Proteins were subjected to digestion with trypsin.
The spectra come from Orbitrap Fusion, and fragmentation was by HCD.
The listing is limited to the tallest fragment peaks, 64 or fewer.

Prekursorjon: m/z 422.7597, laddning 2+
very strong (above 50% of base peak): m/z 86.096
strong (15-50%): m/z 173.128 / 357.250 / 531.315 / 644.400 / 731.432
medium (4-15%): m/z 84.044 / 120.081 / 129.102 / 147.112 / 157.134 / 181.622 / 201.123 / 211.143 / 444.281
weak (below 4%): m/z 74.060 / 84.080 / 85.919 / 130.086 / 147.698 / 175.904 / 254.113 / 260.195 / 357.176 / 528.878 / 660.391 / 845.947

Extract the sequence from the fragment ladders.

The uncharged mass of the precursor at m/z 422.7597 (2+) is 843.505 Da.

y ladder (C-terminus first), start = water + proton (19.018):
y1 147.112: +128.094 = K
y2 260.195: +113.083 = L/I
y3 357.250: +97.055 = P
y4 444.281: +87.031 = S
y5 531.315: +87.034 = S
y6 644.400: +113.085 = L/I
y7 731.432: +87.032 = S
Remainder from the last y ion to MH+: 113.08 = L/I

matched_peptide = ISISSPLK; calculated_mass = 843.507 Da. The masses do not tell L from I, so that choice is not read from the ladders.

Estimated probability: 0.99
Interpreted peaks: 84.08 imm(K-NH3); 86.10 imm(L/I); 129.10 y1-H2O; 130.09 y1-NH3; 147.11 y1; 173.13 a2; 201.12 b2; 211.14 int(PL); 260.20 y2; 357.25 y3; 444.28 y4; 531.32 y5; 644.40 y6; 731.43 y7